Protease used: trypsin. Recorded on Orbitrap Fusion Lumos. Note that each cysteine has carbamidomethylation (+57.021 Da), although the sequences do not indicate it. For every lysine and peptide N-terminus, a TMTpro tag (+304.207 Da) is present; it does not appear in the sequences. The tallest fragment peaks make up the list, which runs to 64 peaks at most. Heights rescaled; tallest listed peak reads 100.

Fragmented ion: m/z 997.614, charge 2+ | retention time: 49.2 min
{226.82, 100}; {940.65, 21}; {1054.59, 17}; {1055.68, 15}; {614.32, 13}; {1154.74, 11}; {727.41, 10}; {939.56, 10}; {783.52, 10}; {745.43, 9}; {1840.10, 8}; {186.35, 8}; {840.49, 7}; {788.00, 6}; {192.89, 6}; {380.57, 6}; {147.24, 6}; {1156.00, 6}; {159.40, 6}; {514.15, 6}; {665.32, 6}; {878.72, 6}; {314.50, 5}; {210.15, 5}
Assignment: DGHLIVN[+0.9840]GKK
Confidence in the match: 99%
Elemental formula: C71[13C]21H155N17[15N]6O24
Calculated mass: 1993.2142 Da
Share of listed intensity explained: 36%
Measured neutral mass: 1993.213 Da
Order not fixed by the main ion series: G2-H3, G8-K10
What each peak is: b3 614.32; b4 727.41; y9^2+ 788.00; b5 840.49; b6 939.56; y3 940.65; b7 1054.59; y4 1055.68; y5 1154.74